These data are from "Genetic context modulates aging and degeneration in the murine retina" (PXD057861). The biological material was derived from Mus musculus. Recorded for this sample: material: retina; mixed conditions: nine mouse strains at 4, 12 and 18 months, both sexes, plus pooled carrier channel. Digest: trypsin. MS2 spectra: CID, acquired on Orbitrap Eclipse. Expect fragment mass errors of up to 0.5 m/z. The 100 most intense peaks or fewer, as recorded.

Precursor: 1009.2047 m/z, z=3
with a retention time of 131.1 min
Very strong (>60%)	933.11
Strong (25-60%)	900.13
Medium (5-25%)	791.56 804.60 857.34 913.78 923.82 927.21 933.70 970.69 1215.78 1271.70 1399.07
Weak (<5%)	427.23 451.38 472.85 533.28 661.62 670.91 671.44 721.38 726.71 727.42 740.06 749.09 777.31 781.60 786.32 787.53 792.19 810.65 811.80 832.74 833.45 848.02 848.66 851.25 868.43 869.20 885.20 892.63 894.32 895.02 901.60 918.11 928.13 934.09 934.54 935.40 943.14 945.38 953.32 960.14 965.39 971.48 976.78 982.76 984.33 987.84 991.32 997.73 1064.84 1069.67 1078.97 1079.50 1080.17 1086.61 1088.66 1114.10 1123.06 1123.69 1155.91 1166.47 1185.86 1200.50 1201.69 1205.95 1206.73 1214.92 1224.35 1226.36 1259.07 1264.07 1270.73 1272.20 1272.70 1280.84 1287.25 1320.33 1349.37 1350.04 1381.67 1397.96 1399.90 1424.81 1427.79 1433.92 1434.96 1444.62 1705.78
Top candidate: [+304.2071]-K[+304.2071]DVLQEMEMLNAFSTTIHVPN
Estimated confidence: 0.99
Chemical formula: C121[13C]14H219N29[15N]4O40S2; Theoretical neutral mass: 3024.5910 Da; Backbone bonds with an ion: 11 of 20; Protein: Vesicle-fusing ATPase (Nsf, P46460); Residues: 649-669; Taxon: Mus musculus; Specificity: one end was not made by the enzyme; Order not fixed by the main ion series: K1-E6, M7-E8, A12-F13, S14-T16
Assigned peaks: 933.11 b19 3+; 900.13 b18 3+; 857.34 b9 2+; 1399.07 b19 2+; 913.78 b10 2+; 927.21 b19-H2O 3+ or b19-NH3 3+; 970.69 b11 2+; 923.82 a3; 933.70 b3-H2O; 791.56 b8 2+; 1271.70 b17-H2O 2+; 1280.84 b17 2+; 661.62 b6 2+; 1349.37 b18 2+; 965.39 b20 3+; 1224.35 b16 2+; 868.43 y8; 1086.61 y10; 1427.79 y13-NH3